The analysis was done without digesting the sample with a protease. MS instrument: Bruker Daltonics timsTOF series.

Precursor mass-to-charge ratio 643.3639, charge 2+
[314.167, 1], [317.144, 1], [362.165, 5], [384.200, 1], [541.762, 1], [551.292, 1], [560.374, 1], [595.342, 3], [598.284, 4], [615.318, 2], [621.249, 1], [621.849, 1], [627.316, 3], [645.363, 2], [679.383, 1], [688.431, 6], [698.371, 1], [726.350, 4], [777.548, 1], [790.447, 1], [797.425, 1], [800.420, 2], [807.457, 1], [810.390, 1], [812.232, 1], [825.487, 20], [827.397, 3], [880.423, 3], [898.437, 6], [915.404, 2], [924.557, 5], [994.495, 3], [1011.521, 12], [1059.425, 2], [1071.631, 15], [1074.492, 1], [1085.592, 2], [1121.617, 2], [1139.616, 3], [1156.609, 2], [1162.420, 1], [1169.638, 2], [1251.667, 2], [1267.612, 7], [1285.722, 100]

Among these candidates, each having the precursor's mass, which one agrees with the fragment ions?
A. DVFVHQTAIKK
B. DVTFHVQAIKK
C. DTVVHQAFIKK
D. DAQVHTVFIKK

Choice A (DVFVHQTAIKK).

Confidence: very strong, 99%
Assignments:
* 362.17 = b3
* 384.20 = int(FVH)
* 560.37 = y5
* 688.43 = y6
* 726.35 = b6
* 825.49 = y7
* 827.40 = b7
* 880.42 = b8-H2O
* 898.44 = b8
* 924.56 = y8
* 994.50 = b9-NH3
* 1011.52 = b9
* 1071.63 = y9
* 1121.62 = b10-H2O
* 1139.62 = b10
* 1285.72 = prec